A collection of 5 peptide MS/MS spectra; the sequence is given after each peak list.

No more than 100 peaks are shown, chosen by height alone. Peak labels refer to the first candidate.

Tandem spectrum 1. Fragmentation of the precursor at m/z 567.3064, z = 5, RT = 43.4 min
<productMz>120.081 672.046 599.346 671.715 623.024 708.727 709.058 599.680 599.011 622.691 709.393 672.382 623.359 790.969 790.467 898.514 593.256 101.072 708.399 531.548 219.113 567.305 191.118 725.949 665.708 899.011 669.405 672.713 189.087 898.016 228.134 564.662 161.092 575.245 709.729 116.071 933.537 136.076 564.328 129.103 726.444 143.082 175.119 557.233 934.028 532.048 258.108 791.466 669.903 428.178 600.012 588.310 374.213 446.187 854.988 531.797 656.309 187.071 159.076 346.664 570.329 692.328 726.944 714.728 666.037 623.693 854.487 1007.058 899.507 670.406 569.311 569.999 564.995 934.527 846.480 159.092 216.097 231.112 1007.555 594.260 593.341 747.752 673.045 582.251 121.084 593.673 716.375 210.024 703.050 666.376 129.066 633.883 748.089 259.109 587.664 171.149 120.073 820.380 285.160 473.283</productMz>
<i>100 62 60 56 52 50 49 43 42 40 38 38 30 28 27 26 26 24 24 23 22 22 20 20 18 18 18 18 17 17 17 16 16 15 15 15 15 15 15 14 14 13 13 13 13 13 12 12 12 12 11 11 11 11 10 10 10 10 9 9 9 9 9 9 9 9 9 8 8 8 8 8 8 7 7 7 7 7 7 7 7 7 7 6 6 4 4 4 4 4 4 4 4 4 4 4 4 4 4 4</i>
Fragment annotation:
- imm. F, 120.081
- y17^3 M+1, 672.046
- y15^3 M+1, 599.346
- y17^3, 671.715
- y16^3 M+1, 623.024
- y15^3 M+2, 599.680
- y15^3, 599.011
- y16^3, 622.691
- y17^3 M+2, 672.382
- y16^3 M+2, 623.359
- y13^2 M+1, 790.969
- y13^2, 790.467
- y15^2 M+1, 898.514
- b6, 593.256
- imm. Q, 101.072
- internal AF, 219.113
- p^5, 567.305
- internal AF-CO, 191.118
- y12^2, 725.949
- y15^2 M+2, 899.011
- y11^2, 669.405
- y17^3 M+3, 672.713
- b2, 189.087
- y15^2, 898.016
- internal VQ, 228.134
- a2, 161.092
- b6-H2O, 575.245
- y16^2, 933.537
- y12^2 M+1, 726.444
- y1, 175.119
- internal QE, 258.108
- y13^2 M+2, 791.466
- y11^2 M+1, 669.903
- b5-H2O, 428.178
- y15^3 M+3, 600.012
- b5, 446.187
- y14^2 M+1, 854.988
- internal GE, 187.071
- internal TG, 159.076
- y14^3 M+1, 570.329
- b7, 692.328
- y12^2 M+2, 726.944
- y16^3 M+3, 623.693
- y14^2, 854.487
- y17^2, 1007.058
- y15^2 M+3, 899.507
- y11^2 M+2, 670.406
- y4, 569.311
- y14^3, 569.999
- internal SQ, 216.097
- y17^2 M+1, 1007.555
- b6 M+1, 594.260
- imm. F M+1, 121.084
- y10^2, 633.883
- internal QE M+1, 259.109
- b8, 820.380
- y4^2, 285.160
Best candidate: STGEAFVQFASQEIAEKALKKHKER, confident

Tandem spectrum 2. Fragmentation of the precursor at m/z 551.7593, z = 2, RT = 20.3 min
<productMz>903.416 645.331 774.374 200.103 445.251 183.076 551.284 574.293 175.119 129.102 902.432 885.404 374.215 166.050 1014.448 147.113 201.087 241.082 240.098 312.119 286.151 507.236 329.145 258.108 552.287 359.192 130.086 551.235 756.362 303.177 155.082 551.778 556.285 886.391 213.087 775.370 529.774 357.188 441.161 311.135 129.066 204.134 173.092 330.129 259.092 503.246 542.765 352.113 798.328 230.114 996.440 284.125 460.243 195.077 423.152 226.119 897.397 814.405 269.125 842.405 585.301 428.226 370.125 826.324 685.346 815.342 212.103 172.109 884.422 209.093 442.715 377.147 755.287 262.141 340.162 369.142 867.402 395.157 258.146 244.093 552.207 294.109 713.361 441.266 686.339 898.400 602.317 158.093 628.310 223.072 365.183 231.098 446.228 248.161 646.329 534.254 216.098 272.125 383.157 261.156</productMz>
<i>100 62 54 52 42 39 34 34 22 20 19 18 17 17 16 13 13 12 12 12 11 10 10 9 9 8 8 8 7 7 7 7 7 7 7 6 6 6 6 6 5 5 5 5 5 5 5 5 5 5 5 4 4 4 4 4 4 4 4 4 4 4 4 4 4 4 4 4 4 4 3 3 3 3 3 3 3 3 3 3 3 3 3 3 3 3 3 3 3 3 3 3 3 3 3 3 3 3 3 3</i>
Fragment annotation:
- y8, 903.416
- y6, 645.331
- y7, 774.374
- b2, 200.103
- y4, 445.251
- b2-NH3, 183.076
- y5, 574.293
- y1, 175.119
- y8-H2O, 885.404
- y3, 374.215
- y9-NH3, 1014.448
- internal EA, 201.087
- internal Q(deam)E-H2O, 241.082
- b3-NH3, 312.119
- y2-NH3, 286.151
- y9-H2O^2, 507.236
- b3, 329.145
- internal QQ(deam), 258.108
- y7-H2O, 756.362
- y2, 303.177
- y5-H2O, 556.285
- y8-NH3, 886.391
- y3-NH3, 357.188
- b4-NH3, 441.161
- b3-H2O, 311.135
- internal EA-CO, 173.092
- internal Q(deam)EA, 330.129
- internal Q(deam)E, 259.092
- internal QQ(deam)-CO, 230.114
- y4-NH3, 428.226
- a2, 172.109
- y1-NH3, 158.093
- y6-NH3, 628.310
- internal Q(deam)E-CO, 231.098
- y6 M+1, 646.329
- internal AEA, 272.125
Best candidate: AQQ(deam)EAEAAQR, confident

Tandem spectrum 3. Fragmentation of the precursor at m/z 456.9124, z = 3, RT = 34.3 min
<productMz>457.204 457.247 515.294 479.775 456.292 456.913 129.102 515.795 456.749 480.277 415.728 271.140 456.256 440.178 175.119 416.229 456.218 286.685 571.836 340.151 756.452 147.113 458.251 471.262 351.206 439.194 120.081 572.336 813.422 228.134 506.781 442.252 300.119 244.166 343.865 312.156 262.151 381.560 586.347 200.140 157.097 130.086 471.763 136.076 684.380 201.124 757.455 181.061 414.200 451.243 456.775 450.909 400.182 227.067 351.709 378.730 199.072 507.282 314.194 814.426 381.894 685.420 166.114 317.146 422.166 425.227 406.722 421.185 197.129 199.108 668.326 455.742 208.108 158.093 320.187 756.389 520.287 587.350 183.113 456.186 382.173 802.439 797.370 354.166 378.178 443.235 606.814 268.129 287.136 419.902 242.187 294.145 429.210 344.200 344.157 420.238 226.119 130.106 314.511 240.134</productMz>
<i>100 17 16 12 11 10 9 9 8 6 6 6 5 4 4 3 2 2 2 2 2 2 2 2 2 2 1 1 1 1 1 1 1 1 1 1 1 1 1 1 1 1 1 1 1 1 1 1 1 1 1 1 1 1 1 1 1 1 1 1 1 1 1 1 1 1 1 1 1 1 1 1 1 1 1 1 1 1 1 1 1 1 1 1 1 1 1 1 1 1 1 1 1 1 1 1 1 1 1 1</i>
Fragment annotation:
- p^3 M+1, 457.247
- y8^2, 515.294
- y7^2, 479.775
- p^3, 456.913
- y8^2 M+1, 515.795
- y7^2 M+1, 480.277
- y6^2, 415.728
- y1, 175.119
- y6^2 M+1, 416.229
- y4^2, 286.685
- y9^2, 571.836
- b3, 340.151
- y7-NH3^2, 471.262
- y5^2, 351.206
- y9^2 M+1, 572.336
- y6-NH3, 813.422
- y8-NH3^2, 506.781
- y3-NH3, 442.252
- y8^3, 343.865
- a3, 312.156
- y9^3, 381.560
- internal AK, 200.140
- y7-NH3^2 M+1, 471.763
- y5-NH3, 684.380
- p-H2O^3 M+1, 451.243
- p-H2O^3, 450.909
- b2, 227.067
- y5^2 M+1, 351.709
- a2, 199.072
- y8-NH3^2 M+1, 507.282
- y2-NH3, 314.194
- y6-NH3 M+1, 814.426
- y9^3 M+1, 381.894
- y2^2, 166.114
- y6-H2O^2, 406.722
- b6, 668.326
- y1-NH3, 158.093
- b7, 797.370
- y10^3, 419.902
- y8^3 M+1, 344.200
- y10^3 M+1, 420.238
Best candidate: (pyro)-QDLAKEEIQRR, confident

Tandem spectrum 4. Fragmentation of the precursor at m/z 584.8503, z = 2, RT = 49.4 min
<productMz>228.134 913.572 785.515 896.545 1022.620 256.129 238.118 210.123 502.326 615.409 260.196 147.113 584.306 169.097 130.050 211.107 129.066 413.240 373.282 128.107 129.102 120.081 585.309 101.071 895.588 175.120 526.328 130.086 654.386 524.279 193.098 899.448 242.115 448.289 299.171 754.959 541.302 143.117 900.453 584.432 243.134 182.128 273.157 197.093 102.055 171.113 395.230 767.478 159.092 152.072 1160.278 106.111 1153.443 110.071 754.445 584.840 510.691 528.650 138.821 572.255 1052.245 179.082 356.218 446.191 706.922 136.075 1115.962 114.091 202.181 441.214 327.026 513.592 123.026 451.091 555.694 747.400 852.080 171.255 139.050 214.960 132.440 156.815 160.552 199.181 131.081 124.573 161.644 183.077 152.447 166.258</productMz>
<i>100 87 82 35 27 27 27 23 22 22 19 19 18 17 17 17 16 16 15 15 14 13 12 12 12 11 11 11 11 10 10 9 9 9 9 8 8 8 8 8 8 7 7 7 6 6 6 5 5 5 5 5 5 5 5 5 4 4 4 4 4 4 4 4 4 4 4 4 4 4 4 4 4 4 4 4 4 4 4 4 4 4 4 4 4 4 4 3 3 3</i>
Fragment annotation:
- a2, 228.134
- y8, 913.572
- y7, 785.515
- y8-NH3, 896.545
- b2, 256.129
- b2-H2O, 238.118
- y4, 502.326
- y5, 615.409
- y2, 260.196
- y1, 147.113
- a1, 129.066
- internal GIIE, 413.240
- y3, 373.282
- y1-H2O, 129.102
- imm. Q, 101.071
- y1-NH3, 130.086
- y8-H2O^2, 448.289
- internal QGI, 299.171
- internal GI-CO, 143.117
- internal IE, 243.134
- imm. E, 102.055
- internal GI, 171.113
- internal IIE, 356.218
- b4, 441.214
Best candidate: (ac)-NVQGIIEILK, confident

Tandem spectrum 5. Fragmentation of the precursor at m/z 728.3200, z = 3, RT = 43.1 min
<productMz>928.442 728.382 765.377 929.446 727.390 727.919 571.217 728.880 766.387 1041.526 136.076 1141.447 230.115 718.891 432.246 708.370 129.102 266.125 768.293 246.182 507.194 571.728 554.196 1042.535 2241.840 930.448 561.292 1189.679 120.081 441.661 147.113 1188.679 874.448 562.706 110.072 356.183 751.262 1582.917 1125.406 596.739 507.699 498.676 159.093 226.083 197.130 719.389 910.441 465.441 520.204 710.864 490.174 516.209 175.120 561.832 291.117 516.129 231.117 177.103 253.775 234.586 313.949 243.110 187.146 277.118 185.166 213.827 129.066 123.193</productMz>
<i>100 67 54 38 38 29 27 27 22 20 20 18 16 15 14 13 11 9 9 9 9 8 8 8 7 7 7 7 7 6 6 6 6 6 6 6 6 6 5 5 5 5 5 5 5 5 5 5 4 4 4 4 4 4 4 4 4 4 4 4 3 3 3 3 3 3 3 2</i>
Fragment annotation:
- y8, 928.442
- y7, 765.377
- y8 M+1, 929.446
- b10^2, 571.217
- y9, 1041.526
- imm. Y, 136.076
- b10, 1141.447
- y4, 432.246
- y6, 708.370
- y1-H2O, 129.102
- b7, 768.293
- y2, 246.182
- b9^2, 507.194
- y9 M+1, 1042.535
- y8 M+2, 930.448
- y5, 561.292
- imm. F, 120.081
- b8-NH3^2, 441.661
- y1, 147.113
- b10-NH3^2, 562.706
- imm. H, 110.072
- b7-NH3, 751.262
- b9^2 M+1, 507.699
- b9-NH3^2, 498.676
- y8-H2O, 910.441
- b3-H2O, 291.117
- internal NQ, 243.110
- internal FE, 277.118
Best candidate: GNHETDNMNQIYGFEGEVK at M+1, probable

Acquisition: Origin (species): Homo sapiens. Protease for the digest: trypsin. The peptide ions were fragmented by HCD.